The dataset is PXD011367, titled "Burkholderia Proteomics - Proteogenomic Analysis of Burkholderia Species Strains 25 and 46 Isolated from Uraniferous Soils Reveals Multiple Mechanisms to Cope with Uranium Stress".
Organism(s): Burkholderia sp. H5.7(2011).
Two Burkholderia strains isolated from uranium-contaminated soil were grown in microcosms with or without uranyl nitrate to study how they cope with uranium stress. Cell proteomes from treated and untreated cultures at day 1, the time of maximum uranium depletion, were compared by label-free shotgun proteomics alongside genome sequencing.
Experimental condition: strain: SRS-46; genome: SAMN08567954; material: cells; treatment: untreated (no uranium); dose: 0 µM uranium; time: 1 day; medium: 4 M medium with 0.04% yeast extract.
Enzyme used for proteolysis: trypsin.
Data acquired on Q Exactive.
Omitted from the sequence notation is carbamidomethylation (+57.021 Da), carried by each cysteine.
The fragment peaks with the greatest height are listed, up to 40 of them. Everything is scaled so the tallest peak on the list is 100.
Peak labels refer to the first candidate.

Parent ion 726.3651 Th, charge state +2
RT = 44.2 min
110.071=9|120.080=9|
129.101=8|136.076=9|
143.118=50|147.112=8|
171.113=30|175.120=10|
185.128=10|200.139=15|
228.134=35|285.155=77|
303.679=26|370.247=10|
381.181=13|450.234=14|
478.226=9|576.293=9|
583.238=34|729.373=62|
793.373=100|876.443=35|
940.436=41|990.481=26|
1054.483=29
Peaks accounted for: 793.37 y7; 285.16 b3; 729.37 y7-CH4SO; 143.12 a2; 940.44 y8; 228.13 int. LN; 876.44 y8-CH4SO; 583.24 y5; 171.11 b2; 1054.48 y9; 990.48 y9-CH4SO; 200.14 int. LN-CO; 381.18 y3; 120.08 Imm-F; 129.10 y1-H2O; 147.11 y1
Likeliest peptide: GLNLNFPLSDSM[+15.9949]K [99%]
PTMs: oxidation on M12 | Calculated mass: 1450.7126 Da | Share of listed intensity explained: 84% | Backbone bonds with an ion: 8 of 12 | Measured neutral mass: 1450.716 Da | Order not shown by the fragments: G1-L2, P7-L8, S9-D10, S11-M12